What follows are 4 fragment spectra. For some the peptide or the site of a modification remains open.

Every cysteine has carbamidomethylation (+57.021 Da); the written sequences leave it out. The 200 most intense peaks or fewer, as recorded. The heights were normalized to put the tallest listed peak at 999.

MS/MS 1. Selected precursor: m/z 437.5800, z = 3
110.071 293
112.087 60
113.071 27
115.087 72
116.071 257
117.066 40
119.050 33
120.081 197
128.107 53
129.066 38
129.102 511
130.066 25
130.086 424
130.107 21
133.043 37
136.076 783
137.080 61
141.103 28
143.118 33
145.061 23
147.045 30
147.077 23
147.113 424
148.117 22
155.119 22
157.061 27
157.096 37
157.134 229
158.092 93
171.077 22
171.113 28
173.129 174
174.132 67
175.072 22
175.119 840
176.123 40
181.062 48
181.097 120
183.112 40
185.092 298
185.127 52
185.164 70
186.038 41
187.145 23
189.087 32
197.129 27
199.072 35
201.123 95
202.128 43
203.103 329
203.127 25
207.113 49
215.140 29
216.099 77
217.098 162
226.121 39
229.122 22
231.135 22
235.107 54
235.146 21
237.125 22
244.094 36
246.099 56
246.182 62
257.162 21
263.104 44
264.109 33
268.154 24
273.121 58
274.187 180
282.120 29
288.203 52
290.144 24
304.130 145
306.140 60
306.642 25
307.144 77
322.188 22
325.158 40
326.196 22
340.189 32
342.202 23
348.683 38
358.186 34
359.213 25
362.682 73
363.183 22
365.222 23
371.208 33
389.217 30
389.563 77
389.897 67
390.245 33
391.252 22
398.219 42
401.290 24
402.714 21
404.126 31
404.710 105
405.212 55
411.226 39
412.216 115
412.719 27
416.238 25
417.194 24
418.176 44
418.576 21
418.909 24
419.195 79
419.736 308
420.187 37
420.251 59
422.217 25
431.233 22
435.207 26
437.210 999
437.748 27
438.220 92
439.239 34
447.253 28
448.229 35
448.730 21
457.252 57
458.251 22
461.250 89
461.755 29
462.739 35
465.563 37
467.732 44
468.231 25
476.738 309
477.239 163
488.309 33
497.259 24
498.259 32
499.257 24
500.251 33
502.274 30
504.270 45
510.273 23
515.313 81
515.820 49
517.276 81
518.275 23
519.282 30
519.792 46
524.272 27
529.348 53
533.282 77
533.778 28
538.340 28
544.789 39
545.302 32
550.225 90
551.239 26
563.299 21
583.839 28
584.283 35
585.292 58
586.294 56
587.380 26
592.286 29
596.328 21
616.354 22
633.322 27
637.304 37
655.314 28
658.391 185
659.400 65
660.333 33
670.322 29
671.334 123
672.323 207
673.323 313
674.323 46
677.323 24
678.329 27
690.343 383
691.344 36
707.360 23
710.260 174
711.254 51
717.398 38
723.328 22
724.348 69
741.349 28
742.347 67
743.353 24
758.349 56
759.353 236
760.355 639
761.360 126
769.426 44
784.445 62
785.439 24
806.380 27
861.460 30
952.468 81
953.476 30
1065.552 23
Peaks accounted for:
* 129.10 = y1-H2O
* 130.09 = y1-NH3
* 130.11 = y1-H2O isotope
* 147.11 = y1
* 148.12 = y1 isotope
* 173.13 = a2
* 183.11 = b2-H2O
* 201.12 = b2
* 246.18 = y2
* 461.25 = y8-NH3 2+
* 461.76 = y8-NH3 2+ isotope
* 488.31 = y4
* 587.38 = y5
* 724.35 = b7
* 952.47 = b9
* 953.48 = b9 isotope
* 1065.55 = b10
Suggested sequence: LSATESIVEIVK plus a sodium ion in place of a proton (+21.982 Da), site not determined
Probability: 0.40
Other possibilities: none found

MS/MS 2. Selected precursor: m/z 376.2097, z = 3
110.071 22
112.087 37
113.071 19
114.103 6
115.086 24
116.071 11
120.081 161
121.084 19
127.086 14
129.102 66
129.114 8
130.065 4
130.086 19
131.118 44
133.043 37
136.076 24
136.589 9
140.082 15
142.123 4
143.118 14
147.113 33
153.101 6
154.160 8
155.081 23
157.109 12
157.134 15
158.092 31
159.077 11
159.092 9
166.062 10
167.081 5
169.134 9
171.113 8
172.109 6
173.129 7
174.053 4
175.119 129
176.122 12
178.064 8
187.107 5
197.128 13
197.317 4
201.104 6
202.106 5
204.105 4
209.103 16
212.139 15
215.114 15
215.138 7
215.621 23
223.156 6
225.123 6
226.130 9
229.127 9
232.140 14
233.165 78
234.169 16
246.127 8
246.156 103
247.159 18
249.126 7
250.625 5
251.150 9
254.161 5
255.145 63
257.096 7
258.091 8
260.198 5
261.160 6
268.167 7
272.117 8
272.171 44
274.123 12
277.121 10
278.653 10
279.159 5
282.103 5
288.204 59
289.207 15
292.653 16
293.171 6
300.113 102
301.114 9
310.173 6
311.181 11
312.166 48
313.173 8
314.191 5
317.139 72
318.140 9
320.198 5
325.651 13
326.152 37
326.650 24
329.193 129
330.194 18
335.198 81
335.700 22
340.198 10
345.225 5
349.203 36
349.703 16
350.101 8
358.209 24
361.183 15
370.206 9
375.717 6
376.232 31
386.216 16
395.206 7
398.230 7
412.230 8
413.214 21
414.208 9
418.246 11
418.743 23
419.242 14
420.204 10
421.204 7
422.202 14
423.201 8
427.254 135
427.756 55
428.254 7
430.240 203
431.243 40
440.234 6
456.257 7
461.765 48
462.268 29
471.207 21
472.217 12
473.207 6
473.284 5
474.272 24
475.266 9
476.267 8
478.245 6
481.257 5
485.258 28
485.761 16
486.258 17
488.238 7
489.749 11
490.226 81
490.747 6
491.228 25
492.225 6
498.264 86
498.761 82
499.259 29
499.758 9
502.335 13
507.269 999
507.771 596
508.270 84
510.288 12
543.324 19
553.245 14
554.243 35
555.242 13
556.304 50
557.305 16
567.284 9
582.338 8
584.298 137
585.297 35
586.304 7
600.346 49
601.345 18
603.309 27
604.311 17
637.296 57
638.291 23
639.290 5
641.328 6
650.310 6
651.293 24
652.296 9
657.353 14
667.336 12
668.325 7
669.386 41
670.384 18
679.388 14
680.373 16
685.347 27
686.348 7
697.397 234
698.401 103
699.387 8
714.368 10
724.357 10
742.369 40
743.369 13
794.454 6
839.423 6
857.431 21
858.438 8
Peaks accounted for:
* 112.09 = imm. R-NH3
* 127.09 = internal-PG-CO
* 129.11 = imm. R
* 133.04 = imm. C(cam)
* 136.59 = y2 2+
* 143.12 = internal-GL-CO
* 155.08 = internal-PG
* 157.11 = y1-H2O
* 158.09 = y1-NH3
* 159.08 = internal-TG
* 171.11 = internal-GL
* 175.12 = y1
* 176.12 = y1 isotope
* 197.13 = internal-LT-H2O
* 215.14 = internal-LT
* 215.62 = y4 2+
* 246.13 = a2
* 254.16 = y2-H2O
* 255.15 = y2-NH3
* 268.17 = internal-PGL
* 272.17 = y2
* 274.12 = b2
* 292.65 = b5 2+
* 311.18 = y3-H2O
* 312.17 = y3-NH3
* 317.14 = internal-CR
* 318.14 = internal-CR isotope
* 329.19 = y3
* 330.19 = y3 isotope
* 340.20 = y7-H2O 2+
* 349.20 = y7 2+
* 349.70 = y7 2+ isotope
* 370.21 = p-H2O 3+
* 412.23 = y4-H2O
* 413.21 = y4-NH3
* 418.25 = y8-H2O 2+
* 418.74 = y8-NH3 2+
* 419.24 = y8-NH3 2+ isotope
* 427.25 = y8 2+
* 427.76 = y8 2+ isotope
* 428.25 = y8 2+ 2nd isotope
* 430.24 = y4
* 431.24 = y4 isotope
* 498.26 = y9-H2O 2+
* 498.76 = y9-H2O 2+ isotope
* 499.26 = y9-H2O 2+ 2nd isotope
* 499.76 = y9-H2O 2+ 3rd isotope
* 507.27 = y9 2+
* 507.77 = y9 2+ isotope
* 508.27 = y9 2+ 2nd isotope
* 543.32 = y5
* 556.30 = a5
* 557.31 = a5 isotope
* 582.34 = y6-H2O
* 584.30 = b5
* 585.30 = b5 isotope
* 586.30 = b5 2nd isotope
* 600.35 = y6
* 601.35 = y6 isotope
* 679.39 = y7-H2O
* 680.37 = y7-NH3
* 697.40 = y7
* 698.40 = y7 isotope
Suggested sequence: LCRPGLTGPR
Probability: 0.99
Other possibilities: none found
Theoretical neutral mass: 1125.6077 Da
Residues whose order the peaks leave open: none

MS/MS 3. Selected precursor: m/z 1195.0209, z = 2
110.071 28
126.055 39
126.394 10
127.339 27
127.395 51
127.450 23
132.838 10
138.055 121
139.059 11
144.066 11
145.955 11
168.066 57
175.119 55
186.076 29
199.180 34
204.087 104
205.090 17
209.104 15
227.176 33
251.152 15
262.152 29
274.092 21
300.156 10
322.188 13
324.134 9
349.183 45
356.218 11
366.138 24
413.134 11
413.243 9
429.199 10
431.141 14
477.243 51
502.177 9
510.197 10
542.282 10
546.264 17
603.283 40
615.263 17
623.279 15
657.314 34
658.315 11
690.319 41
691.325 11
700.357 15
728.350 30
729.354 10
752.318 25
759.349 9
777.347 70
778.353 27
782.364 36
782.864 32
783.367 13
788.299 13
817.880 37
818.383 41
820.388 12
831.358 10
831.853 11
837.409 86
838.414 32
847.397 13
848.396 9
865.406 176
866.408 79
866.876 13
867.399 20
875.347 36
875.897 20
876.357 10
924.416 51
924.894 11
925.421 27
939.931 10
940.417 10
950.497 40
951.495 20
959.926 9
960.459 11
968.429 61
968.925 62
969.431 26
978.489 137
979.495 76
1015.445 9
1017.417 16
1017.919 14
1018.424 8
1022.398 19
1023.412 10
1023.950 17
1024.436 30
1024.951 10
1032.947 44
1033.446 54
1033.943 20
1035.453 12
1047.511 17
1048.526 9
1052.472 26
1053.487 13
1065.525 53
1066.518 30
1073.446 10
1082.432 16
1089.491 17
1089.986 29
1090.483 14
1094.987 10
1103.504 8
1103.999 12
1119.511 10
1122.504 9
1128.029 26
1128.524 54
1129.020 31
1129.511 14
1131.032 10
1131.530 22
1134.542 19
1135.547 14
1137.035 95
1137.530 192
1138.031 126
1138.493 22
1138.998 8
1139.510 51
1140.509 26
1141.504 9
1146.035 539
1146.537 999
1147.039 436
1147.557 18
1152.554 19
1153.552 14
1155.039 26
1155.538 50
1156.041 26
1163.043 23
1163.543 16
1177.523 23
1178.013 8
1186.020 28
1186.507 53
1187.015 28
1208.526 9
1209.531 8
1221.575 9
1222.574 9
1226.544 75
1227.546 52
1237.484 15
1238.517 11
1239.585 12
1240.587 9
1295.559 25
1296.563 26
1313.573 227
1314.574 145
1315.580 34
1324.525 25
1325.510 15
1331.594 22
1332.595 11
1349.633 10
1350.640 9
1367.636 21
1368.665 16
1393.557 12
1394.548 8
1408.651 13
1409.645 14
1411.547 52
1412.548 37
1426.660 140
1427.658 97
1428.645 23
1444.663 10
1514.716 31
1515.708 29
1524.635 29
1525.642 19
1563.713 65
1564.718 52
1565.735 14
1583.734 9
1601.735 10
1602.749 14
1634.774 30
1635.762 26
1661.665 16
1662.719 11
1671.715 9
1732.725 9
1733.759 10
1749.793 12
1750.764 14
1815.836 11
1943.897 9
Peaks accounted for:
* 110.07 = imm. H
* 175.12 = y1
* 199.18 = a2
* 209.10 = internal-AH
* 227.18 = b2
* 251.15 = internal-HL
* 262.15 = y2
* 300.16 = internal-LEG
* 322.19 = internal-AHL
* 324.13 = internal-DAH
* 349.18 = y3
* 356.22 = b3
* 413.24 = b4
* 429.20 = internal-LEGE
* 431.14 = internal-EGED
* 477.24 = y4
* 542.28 = b5
* 546.26 = y5-H3PO4
* 603.28 = y6-H3PO4
* 657.31 = b6
* 658.32 = b6 isotope
* 690.32 = y7-H3PO4
* 691.33 = y7-H3PO4 isotope
* 700.36 = a7
* 728.35 = b7
* 729.35 = b7 isotope
* 777.35 = y8-H3PO4
* 778.35 = y8-H3PO4 isotope
* 782.36 = y15-H3PO4 2+
* 782.86 = y15-H3PO4 2+ isotope
* 783.37 = y15-H3PO4 2+ 2nd isotope
* 788.30 = y7
* 817.88 = y16-H3PO4 2+
* 818.38 = y16-H3PO4 2+ isotope
* 831.36 = y15 2+
* 831.85 = y15 2+ isotope
* 837.41 = a8
* 838.41 = a8 isotope
* 847.40 = b8-H2O
* 848.40 = b8-H2O isotope
* 865.41 = b8
* 866.41 = b8 isotope
* 866.88 = y16 2+
* 924.42 = y9-H3PO4
* 925.42 = y9-H3PO4 isotope
* 950.50 = a9
* 951.50 = a9 isotope
* 968.43 = y19-H3PO4 2+
* 968.93 = y19-H3PO4 2+ isotope
* 969.43 = y19-H3PO4 2+ 2nd isotope
* 978.49 = b9
* 979.50 = b9 isotope
* 1017.42 = y19 2+
* 1017.92 = y19 2+ isotope
* 1018.42 = y19 2+ 2nd isotope
* 1022.40 = y9
* 1032.95 = y20-H3PO4 2+
* 1033.45 = y20-H3PO4 2+ isotope
* 1033.94 = y20-H3PO4 2+ 2nd isotope
* 1047.51 = b10-H2O
* 1052.47 = y10-H3PO4
* 1065.53 = b10
* 1089.49 = y21-H3PO4 2+
* 1089.99 = y21-H3PO4 2+ isotope
* 1090.48 = y21-H3PO4 2+ 2nd isotope
* 1134.54 = b11-H2O
* 1135.55 = b11-H2O isotope
* 1138.49 = y21 2+
* 1139.00 = y21 2+ isotope
* 1139.51 = y11-H3PO4
* 1140.51 = y11-H3PO4 isotope
* 1141.50 = y11-H3PO4 2nd isotope
* 1146.04 = p-H3PO4 2+
* 1146.54 = p-H3PO4 2+ isotope
* 1147.04 = p-H3PO4 2+ 2nd isotope
* 1152.55 = b11
* 1153.55 = b11 isotope
* 1186.02 = p-H2O 2+
* 1186.51 = p-NH3 2+
* 1187.02 = p-NH3 2+ isotope
* 1221.58 = b12-H2O
* 1222.57 = b12-H2O isotope
* 1226.54 = y12-H3PO4
* 1227.55 = y12-H3PO4 isotope
* 1237.48 = y11
* 1239.59 = b12
* 1240.59 = b12 isotope
* 1313.57 = y13-H3PO4
* 1314.57 = y13-H3PO4 isotope
* 1315.58 = y13-H3PO4 2nd isotope
* 1324.53 = y12
* 1349.63 = b13-H2O
* 1350.64 = b13-H2O isotope
* 1367.64 = b13
* 1393.56 = y13-H2O
* 1411.55 = y13
* 1412.55 = y13 isotope
* 1426.66 = y14-H3PO4
* 1427.66 = y14-H3PO4 isotope
* 1514.72 = b14
* 1515.71 = b14 isotope
* 1524.64 = y14
* 1525.64 = y14 isotope
* 1563.71 = y15-H3PO4
* 1564.72 = y15-H3PO4 isotope
* 1565.74 = y15-H3PO4 2nd isotope
* 1583.73 = b15-H2O
* 1601.74 = b15
* 1602.75 = b15 isotope
* 1634.77 = y16-H3PO4
* 1732.73 = y16
* 1749.79 = y17-H3PO4
Suggested sequence: LLEGEDAHLSSSQFSSGS(+79.97)QSSR
Probability: 0.90
Other possibilities: LLEGEDAHLSSSQFSS(+79.97)GSQSSR (confidence 0.05)
Theoretical neutral mass: 2388.0231 Da
Residues whose order the peaks leave open: S16-S18

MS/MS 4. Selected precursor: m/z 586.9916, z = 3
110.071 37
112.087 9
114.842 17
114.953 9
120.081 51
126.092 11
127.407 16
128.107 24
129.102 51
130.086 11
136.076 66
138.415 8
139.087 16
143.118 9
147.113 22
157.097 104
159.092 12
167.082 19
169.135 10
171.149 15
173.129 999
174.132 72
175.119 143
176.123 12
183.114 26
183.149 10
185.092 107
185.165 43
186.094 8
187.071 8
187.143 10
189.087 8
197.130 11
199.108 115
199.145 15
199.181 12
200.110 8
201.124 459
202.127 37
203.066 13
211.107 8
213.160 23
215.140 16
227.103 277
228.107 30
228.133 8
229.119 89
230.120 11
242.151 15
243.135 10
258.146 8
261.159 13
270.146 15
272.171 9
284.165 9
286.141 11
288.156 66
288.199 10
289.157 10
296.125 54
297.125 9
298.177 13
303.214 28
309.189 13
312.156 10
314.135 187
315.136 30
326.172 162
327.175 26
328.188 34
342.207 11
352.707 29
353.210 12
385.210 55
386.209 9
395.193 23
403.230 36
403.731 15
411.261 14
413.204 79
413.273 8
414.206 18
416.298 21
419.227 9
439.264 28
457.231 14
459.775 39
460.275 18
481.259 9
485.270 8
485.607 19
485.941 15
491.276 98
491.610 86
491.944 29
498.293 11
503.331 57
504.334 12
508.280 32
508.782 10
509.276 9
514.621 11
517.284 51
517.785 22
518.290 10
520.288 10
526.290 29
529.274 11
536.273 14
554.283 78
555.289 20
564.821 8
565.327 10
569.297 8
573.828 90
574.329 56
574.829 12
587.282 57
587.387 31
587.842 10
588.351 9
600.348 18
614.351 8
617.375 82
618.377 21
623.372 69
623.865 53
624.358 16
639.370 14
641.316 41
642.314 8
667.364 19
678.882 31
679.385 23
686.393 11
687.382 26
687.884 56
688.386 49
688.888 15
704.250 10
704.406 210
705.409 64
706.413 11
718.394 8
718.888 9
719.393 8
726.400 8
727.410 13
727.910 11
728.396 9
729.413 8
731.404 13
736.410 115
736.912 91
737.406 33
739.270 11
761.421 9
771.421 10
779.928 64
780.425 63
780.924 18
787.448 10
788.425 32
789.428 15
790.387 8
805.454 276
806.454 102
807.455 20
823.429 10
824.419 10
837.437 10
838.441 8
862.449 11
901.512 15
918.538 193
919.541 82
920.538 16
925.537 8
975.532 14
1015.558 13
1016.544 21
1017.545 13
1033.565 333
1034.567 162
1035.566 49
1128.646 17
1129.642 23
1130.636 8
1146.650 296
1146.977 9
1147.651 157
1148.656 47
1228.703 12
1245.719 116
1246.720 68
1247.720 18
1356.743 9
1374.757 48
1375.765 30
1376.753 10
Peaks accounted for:
* 112.09 = imm. R-NH3
* 157.10 = internal-SP-CO
* 167.08 = internal-SP-H2O
* 173.13 = a2
* 174.13 = a2 isotope
* 175.12 = y1
* 176.12 = y1 isotope
* 183.11 = b2-H2O
* 185.09 = internal-SP
* 185.17 = internal-VL-CO
* 186.09 = internal-SP isotope
* 187.14 = internal-LT-CO
* 189.09 = internal-TS
* 197.13 = internal-LT-H2O
* 199.11 = internal-PE-CO
* 200.11 = internal-PE-CO isotope
* 201.12 = b2
* 202.13 = b2 isotope
* 211.11 = internal-EV-H2O
* 213.16 = internal-VL
* 215.14 = internal-LT
* 227.10 = internal-PE
* 228.11 = internal-PE isotope
* 229.12 = internal-EV
* 230.12 = internal-EV isotope
* 270.15 = b3-H2O
* 288.16 = b3
* 289.16 = b3 isotope
* 296.13 = internal-SPE-H2O
* 297.13 = internal-SPE-H2O isotope
* 298.18 = internal-LSP
* 303.21 = y2
* 309.19 = y5 2+
* 314.14 = internal-SPE
* 315.14 = internal-SPE isotope
* 326.17 = internal-PEV
* 327.18 = internal-PEV isotope
* 328.19 = internal-VLD
* 352.71 = y6 2+
* 353.21 = y6 2+ isotope
* 385.21 = b4
* 386.21 = b4 isotope
* 403.23 = y7 2+
* 403.73 = y7 2+ isotope
* 413.20 = internal-SPEV
* 414.21 = internal-SPEV isotope
* 416.30 = y3
* 457.23 = internal-EVLD
* 459.78 = y8 2+
* 460.28 = y8 2+ isotope
* 491.28 = y13 3+
* 491.61 = y13 3+ isotope
* 491.94 = y13 3+ 2nd isotope
* 503.33 = y4
* 504.33 = y4 isotope
* 508.28 = y9-H2O 2+
* 508.78 = y9-H2O 2+ isotope
* 517.28 = y9 2+
* 517.79 = y9 2+ isotope
* 518.29 = y9 2+ 2nd isotope
* 520.29 = y14 3+
* 554.28 = internal-PEVLD
* 555.29 = internal-PEVLD isotope
* 564.82 = y10-H2O 2+
* 565.33 = y10-H2O 2+ isotope
* 573.83 = y10 2+
* 574.33 = y10 2+ isotope
* 574.83 = y10 2+ 2nd isotope
* 600.35 = y5-NH3
* 617.38 = y5
* 618.38 = y5 isotope
* 667.36 = internal-PEVLDL
* 678.88 = y12-H2O 2+
* 679.39 = y12-H2O 2+ isotope
* 686.39 = y6-H2O
* 687.38 = y6-NH3
* 687.88 = y12 2+
* 688.39 = y12 2+ isotope
* 688.89 = y12 2+ 2nd isotope
* 704.41 = y6
* 705.41 = y6 isotope
* 706.41 = y6 2nd isotope
* 726.40 = b7
* 727.41 = y13-H2O 2+
* 727.91 = y13-H2O 2+ isotope
* 736.41 = y13 2+
* 736.91 = y13 2+ isotope
* 771.42 = y14-NH3 2+
* 779.93 = y14 2+
* 780.43 = y14 2+ isotope
* 780.92 = y14 2+ 2nd isotope
* 787.45 = y7-H2O
* 788.43 = y7-NH3
* 789.43 = y7-NH3 isotope
* 805.45 = y7
* 806.45 = y7 isotope
* 807.46 = y7 2nd isotope
* 901.51 = y8-NH3
* 918.54 = y8
* 919.54 = y8 isotope
* 920.54 = y8 2nd isotope
* 1015.56 = y9-H2O
* 1016.54 = y9-NH3
* 1017.55 = y9-NH3 isotope
* 1033.57 = y9
* 1034.57 = y9 isotope
* 1035.57 = y9 2nd isotope
* 1128.65 = y10-H2O
* 1129.64 = y10-H2O isotope
* 1130.64 = y10-H2O 2nd isotope
* 1146.65 = y10
* 1147.65 = y10 isotope
* 1148.66 = y10 2nd isotope
* 1245.72 = y11
* 1246.72 = y11 isotope
* 1247.72 = y11 2nd isotope
* 1356.74 = y12-H2O
* 1374.76 = y12
* 1375.77 = y12 isotope
Suggested sequence: SLSPEVLDLTSNSLKR
Probability: 0.99
Other possibilities: none found
Theoretical neutral mass: 1757.9523 Da
Residues whose order the peaks leave open: S1-L2

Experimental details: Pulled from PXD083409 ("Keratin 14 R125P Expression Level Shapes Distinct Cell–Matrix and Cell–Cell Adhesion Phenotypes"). The sample originates from Homo sapiens. Sample conditions: material: integrin adhesion complexes from keratinocytes; time: 72 h culture; extract: DTBP-crosslinked integrin adhesion complex isolation, in-gel trypsin digestion. Cleaved with trypsin. MS/MS acquired on Q Exactive HF.